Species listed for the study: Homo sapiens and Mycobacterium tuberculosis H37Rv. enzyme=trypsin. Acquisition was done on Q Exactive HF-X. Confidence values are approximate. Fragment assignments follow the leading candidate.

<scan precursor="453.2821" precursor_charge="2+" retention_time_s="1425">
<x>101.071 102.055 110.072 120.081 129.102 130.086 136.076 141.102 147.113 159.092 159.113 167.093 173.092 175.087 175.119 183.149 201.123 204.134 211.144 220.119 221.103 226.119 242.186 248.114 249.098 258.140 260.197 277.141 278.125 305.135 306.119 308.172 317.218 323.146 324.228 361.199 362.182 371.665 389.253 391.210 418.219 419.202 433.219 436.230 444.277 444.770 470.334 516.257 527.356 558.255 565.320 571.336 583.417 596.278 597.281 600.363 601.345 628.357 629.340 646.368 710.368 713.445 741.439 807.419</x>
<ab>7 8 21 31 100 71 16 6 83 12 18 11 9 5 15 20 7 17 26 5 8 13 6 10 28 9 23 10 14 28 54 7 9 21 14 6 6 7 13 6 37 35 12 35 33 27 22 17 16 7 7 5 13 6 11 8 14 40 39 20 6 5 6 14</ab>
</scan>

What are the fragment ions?
y1 (147.113) | y2 (260.197) | y4 (470.334) | y5 (583.417) | y6²⁺ (389.253) | b2 (323.146) | b3 (436.230) | b5 (646.368) | y1-H2O (129.102) | y1-NH3 (130.086) | y2-H2O (242.186) | b2-H2O (305.135) | b2-NH3 (306.119) | b3-H2O (418.219) | b3-NH3 (419.202) | b4-NH3 (516.257) | b4-H2O²⁺ (258.140) | b5-H2O (628.357) | b5-NH3 (629.340) | b6-H2O (741.439) | a1 (101.071) | p-H2O²⁺ (444.277) | p-NH3²⁺ (444.770) | internal LP-CO (183.149) | internal LP (211.144) | internal H(cam)L (308.172) | internal LPL (324.228) | immonium H (110.072)

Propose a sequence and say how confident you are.
QH(cam)LPLIK, probability 0.90